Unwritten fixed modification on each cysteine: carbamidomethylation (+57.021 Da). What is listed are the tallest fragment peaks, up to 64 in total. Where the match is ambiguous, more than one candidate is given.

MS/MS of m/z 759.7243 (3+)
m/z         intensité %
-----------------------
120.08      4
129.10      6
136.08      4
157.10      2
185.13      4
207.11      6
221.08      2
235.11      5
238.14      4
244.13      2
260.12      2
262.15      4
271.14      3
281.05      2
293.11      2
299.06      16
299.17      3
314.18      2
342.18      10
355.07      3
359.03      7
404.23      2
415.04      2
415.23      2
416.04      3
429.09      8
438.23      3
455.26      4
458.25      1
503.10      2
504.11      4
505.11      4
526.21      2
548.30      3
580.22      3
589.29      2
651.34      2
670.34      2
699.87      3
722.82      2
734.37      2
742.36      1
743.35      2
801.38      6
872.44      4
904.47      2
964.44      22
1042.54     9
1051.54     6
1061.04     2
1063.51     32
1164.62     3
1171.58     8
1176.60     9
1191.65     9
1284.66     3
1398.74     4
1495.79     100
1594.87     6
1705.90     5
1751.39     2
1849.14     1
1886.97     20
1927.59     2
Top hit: GVSFYEVPPHLFAVADTVYR[Label:13C(6)15N(4)] (confidence 0.99)
Elemental formula: C102[13C]6H155N21[15N]4O29; Explained intensity: 48%; Backbone bonds with an ion: 13 of 19; Taxon: Homo sapiens; Observed mass: 2276.151 Da; Order not shown by the fragments: G1-V2, Y5-E6, A13-V14, A15-D16, T17-Y19
Peaks accounted for: 120.08 = immonium F | 129.10 = a2 | 136.08 = immonium Y | 157.10 = b2 | 185.13 = y1 | 207.11 = int SF-CO | 235.11 = int SF | 244.13 = b3 | 293.11 = int YE | 548.30 = y4 | 651.34 = y11(2+) | 699.87 = y12(2+) | 734.37 = y6 | 904.47 = y8 | 1051.54 = y9 | 1061.04 = y18(2+) | 1164.62 = y10 | 1284.66 = y11-NH3 | 1398.74 = y12 | 1495.79 = y13 | 1594.87 = y14 | 1705.90 = y15-H2O | 1886.97 = y16

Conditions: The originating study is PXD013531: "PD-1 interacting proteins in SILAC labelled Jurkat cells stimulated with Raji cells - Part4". Derived from Homo sapiens. Sample details: strain: Jurkat T cells with heavy-labelled Raji B cells; material: PD-1-OST affinity-purified complexes from cell lysate; extract: Strep-Tactin affinity purification. Protein cleavage by trypsin. Note that the instrument was Orbitrap Fusion Lumos. The software merged each recognised isotope cluster into one peak at charge 1.